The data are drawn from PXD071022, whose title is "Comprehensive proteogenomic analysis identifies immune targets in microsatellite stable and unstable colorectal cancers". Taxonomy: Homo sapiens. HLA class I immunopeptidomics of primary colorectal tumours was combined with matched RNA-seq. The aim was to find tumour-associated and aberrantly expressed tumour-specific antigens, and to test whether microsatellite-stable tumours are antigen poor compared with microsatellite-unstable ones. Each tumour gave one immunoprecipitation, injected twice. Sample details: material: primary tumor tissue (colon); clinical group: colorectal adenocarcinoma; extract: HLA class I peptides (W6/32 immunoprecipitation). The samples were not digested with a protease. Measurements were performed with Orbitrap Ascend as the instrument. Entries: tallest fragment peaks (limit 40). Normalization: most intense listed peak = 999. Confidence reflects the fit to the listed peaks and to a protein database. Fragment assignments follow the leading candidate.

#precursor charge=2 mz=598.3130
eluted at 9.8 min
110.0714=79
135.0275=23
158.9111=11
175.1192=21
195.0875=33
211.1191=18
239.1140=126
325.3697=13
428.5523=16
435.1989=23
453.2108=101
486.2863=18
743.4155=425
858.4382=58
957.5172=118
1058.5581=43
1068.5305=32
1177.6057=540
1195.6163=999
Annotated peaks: 175.1192 [y1] | 743.4155 [y7] | 858.4382 [y8] | 957.5172 [y9] | 1058.5581 [y10] | 239.1140 [b2] | 453.2108 [b4] | 435.1989 [b4-H2O] | 211.1191 [a2] | 1195.6163 [parent] | 110.0714 [imm(H)]
Proposed peptide: HTVDPGSAKQR
Confidence: 99%
Formula: C49H82N18O17 | Matched intensity: 75% | Bonds covered: 5 of 10 | Taxon: Homo sapiens | Order not shown by the fragments: P5-Q10